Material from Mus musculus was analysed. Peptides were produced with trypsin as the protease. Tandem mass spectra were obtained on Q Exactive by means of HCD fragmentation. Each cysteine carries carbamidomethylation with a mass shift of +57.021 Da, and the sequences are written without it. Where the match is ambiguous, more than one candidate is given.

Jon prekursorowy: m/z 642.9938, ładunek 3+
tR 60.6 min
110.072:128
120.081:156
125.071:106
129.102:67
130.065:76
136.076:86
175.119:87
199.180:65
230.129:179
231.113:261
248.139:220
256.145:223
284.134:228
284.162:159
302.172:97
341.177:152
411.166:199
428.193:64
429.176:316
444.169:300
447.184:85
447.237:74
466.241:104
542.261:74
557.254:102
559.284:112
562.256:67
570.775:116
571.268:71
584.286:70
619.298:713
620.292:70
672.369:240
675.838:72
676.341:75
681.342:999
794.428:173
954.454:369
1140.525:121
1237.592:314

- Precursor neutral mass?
  Evaluating 3 × (m/z − 1.00728) gives 1925.960 Da.

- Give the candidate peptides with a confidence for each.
  QFSTLIPWCLPHTGNR - confident

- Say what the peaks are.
  175.119: y1, 447.237: y4, 584.286: y5, 681.342: y6, 341.177: y6++, 794.428: y7, 954.454: y8, 1140.525: y9, 570.775: y9++, 1237.592: y10, 619.298: y10++, 675.838: y11++, 284.134: y5-NH3++, 562.256: y9-NH3++, 447.184: b4-NH3, 559.284: b5-H2O, 672.369: b6-H2O, 248.139: a2, 284.162: internal STL-H2O, 302.172: internal STL, 444.169: internal PWC, 557.254: internal IPWC, 110.072: Imm-H, 120.081: Imm-F, 676.341: y11++ isotope

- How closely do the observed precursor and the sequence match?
  The mass error is +1.3 ppm, as the calculated m/z is 642.9930.

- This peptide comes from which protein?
  DNA (cytosine-5)-methyltransferase 1 (Dnmt1, P13864), residues 1493 to 1508.

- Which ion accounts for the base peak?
  m/z 681.342 corresponds to y6, i.e. the last 6 residues (PHTGNR), charge 1+.